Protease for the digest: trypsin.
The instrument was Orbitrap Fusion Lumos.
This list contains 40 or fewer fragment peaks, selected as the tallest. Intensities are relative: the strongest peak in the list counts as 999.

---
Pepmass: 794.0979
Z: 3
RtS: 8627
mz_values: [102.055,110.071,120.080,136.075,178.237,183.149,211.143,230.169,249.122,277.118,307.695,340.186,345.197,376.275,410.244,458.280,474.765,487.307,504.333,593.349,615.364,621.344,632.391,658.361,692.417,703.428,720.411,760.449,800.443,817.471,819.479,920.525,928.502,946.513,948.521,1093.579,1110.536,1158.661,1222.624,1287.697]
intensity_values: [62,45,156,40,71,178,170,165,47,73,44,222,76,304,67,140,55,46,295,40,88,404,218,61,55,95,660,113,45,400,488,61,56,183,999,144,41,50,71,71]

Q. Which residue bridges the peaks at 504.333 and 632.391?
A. The spacing comes out at 128.058. That corresponds to glutamine (Q), residue mass 128.059.

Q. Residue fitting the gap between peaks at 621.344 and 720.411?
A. The residue matching the gap of 99.067 is valine (V), residue mass 99.068.

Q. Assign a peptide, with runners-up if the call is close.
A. [+229.1629]-DLYVVEPLEFEGGAQQK[+229.1629]
Reliability: 99%

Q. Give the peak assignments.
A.
mz,ion
376.275,y1
504.333,y2
632.391,y3
703.428,y4
760.449,y5
817.471,y6
946.513,y7
1093.579,y8
1222.624,y9
345.197,b1
458.280,b2
621.344,b3
720.411,b4
819.479,b5
948.521,b6
1158.661,b8
1287.697,b9
487.307,y2-NH3
615.364,y3-NH3
800.443,y6-NH3
928.502,y7-H2O
593.349,a3
692.417,a4
920.525,a6
183.149,PL-CO internal
211.143,PL internal
249.122,EF-CO internal
277.118,EF internal
340.186,EPL internal
102.055,imm E
120.080,imm F
136.075,imm Y
230.169,intact tag

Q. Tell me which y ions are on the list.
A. y1, y2, y3, y4, y5, y6, y7, y8 and y9.

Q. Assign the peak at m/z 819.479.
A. m/z 819.479 = b5; the first 5 residues (DLYVV), charge 1+.